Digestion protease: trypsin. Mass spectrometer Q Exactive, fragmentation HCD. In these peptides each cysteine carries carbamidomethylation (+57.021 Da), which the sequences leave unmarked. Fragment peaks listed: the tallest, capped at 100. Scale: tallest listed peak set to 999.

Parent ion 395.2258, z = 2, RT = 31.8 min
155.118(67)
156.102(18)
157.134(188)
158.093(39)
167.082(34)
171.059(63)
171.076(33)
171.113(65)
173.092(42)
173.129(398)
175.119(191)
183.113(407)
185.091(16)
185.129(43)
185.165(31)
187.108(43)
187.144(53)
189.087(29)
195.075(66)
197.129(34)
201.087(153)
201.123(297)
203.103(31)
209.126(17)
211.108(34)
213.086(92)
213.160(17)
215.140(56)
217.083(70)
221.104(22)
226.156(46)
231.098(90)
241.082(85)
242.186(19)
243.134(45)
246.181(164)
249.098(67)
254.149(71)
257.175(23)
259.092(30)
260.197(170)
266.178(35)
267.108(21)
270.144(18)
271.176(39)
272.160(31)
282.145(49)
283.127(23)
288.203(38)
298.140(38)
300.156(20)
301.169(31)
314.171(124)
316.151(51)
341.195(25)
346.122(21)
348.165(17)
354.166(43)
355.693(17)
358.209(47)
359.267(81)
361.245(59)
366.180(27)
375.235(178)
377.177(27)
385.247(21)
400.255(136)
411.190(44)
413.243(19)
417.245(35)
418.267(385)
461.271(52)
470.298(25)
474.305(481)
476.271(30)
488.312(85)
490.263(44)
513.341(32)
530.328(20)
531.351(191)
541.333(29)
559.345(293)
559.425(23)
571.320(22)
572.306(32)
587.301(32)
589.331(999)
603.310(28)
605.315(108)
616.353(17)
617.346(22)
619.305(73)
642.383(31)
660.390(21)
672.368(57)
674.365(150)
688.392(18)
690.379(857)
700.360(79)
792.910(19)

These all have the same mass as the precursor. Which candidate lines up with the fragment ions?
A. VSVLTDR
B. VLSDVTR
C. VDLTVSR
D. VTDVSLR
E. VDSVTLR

Candidate D. A count of matched b and y ions gives 3 for A, 5 for B, 2 for C, 8 for D and 4 for E.

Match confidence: very strong, 99%
Fragment annotation:
- y1+, 175.119
- y2+, 288.203
- y3+, 375.235
- y4+, 474.305
- y5+, 589.331
- y6+, 690.379
- b2+, 201.123
- b3+, 316.151
- y1-NH3+, 158.093
- y2-NH3+, 271.176
- y3-NH3+, 358.209
- y5-H2O+, 571.320
- y5-NH3+, 572.306
- y6-H2O+, 672.368
- b2-H2O+, 183.113
- b3-H2O+, 298.140
- a2+, 173.129
- int VS, 187.108
- int TD-CO, 189.087
- int TD, 217.083